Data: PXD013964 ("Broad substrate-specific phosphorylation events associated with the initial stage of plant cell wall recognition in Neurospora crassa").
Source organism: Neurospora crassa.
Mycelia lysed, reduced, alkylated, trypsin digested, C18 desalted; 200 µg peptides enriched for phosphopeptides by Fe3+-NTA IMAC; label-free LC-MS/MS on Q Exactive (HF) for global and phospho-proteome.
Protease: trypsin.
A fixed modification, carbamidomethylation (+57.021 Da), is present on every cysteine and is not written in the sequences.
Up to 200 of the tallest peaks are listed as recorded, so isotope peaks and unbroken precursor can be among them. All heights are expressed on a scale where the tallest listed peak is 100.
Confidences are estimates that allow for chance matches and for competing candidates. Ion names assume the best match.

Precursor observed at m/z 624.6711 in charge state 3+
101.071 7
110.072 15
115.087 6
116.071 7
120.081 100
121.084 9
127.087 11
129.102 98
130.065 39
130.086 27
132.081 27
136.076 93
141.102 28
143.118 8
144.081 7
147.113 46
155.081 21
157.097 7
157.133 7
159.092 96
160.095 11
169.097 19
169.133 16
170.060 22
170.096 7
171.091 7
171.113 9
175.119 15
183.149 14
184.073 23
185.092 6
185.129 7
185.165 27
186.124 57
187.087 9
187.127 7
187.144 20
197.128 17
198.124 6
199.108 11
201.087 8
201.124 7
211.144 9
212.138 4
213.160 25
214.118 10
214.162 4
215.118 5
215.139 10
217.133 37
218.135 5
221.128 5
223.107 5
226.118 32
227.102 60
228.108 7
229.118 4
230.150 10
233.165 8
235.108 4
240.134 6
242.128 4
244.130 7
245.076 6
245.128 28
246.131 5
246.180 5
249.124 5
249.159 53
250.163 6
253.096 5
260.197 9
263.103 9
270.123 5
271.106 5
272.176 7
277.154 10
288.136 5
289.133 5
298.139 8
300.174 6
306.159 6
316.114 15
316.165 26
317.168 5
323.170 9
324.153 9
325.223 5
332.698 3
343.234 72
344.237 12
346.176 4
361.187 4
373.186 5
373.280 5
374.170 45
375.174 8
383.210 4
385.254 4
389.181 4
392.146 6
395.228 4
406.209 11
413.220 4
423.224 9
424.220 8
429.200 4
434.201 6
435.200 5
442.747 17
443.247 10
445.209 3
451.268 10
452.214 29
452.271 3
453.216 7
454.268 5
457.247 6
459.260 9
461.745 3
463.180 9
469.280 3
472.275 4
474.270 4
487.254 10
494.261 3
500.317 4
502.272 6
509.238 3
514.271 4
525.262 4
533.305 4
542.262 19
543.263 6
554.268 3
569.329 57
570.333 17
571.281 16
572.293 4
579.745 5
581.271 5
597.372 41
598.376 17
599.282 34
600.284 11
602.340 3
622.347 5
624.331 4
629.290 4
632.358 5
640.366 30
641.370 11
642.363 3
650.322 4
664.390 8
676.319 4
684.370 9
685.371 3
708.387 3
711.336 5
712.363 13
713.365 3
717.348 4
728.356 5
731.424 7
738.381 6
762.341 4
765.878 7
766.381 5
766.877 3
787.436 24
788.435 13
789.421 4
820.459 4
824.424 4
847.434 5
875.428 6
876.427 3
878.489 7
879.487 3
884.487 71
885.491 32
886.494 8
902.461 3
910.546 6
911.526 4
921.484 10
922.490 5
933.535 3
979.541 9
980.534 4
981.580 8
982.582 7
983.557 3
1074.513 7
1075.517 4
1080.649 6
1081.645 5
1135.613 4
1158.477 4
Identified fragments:
m/z 120.081: immonium F
m/z 121.084: immonium F isotope
m/z 129.102: y_1-H2O
m/z 130.086: y_1-NH3
m/z 136.076: immonium Y
m/z 147.113: y_1
m/z 226.118: int. PGA
m/z 246.180: y_2
m/z 249.159: a_2
m/z 250.163: a_2 isotope
m/z 277.154: b_2
m/z 298.139: int. APE
m/z 316.165: int. PFA
m/z 317.168: int. PFA isotope
m/z 323.170: int. PGAP
m/z 324.153: int. PEP
m/z 325.223: y_3-H2O
m/z 343.234: y_3
m/z 344.237: y_3 isotope
m/z 374.170: int. PEF
m/z 375.174: int. PEF isotope
m/z 413.220: b_4-H2O
m/z 423.224: int. PEPV
m/z 442.747: y_8 2+
m/z 443.247: y_8 2+ isotope
m/z 445.209: int. APEF
m/z 452.214: int. PGAPE
m/z 453.216: int. PGAPE isotope
m/z 454.268: y_4-H2O
m/z 472.275: y_4
m/z 487.254: int. PEFI
m/z 542.262: int. PFAPE
m/z 543.263: int. PFAPE isotope
m/z 569.329: y_5
m/z 570.333: y_5 isotope
m/z 599.282: int. PGAPEF
m/z 600.284: int. PGAPEF isotope
m/z 640.366: y_6
m/z 641.370: y_6 isotope
m/z 728.356: b_7
m/z 787.436: y_7
m/z 788.435: y_7 isotope
m/z 789.421: y_15-H2O 2+
m/z 847.434: a_8
m/z 875.428: b_8
m/z 876.427: b_8 isotope
m/z 884.487: y_8
m/z 885.491: y_8 isotope
m/z 886.494: y_8 2nd isotope
First choice: YLPGAPEFIPFAPEPVK
Conf.: confident, 99%
Mods: none
Theoretical neutral mass: 1870.9869 Da
Error: +2.4 ppm
Bonds covered: 11 of 16
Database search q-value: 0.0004
From protein: Serine--tRNA ligase, cytoplasmic (NCU01443, Q7RWF9)
Residues: 424-440
Species: Neurospora crassa
Neutral mass: 1870.991 Da
Residues the ladder does not order: Y1-L2, P3-E7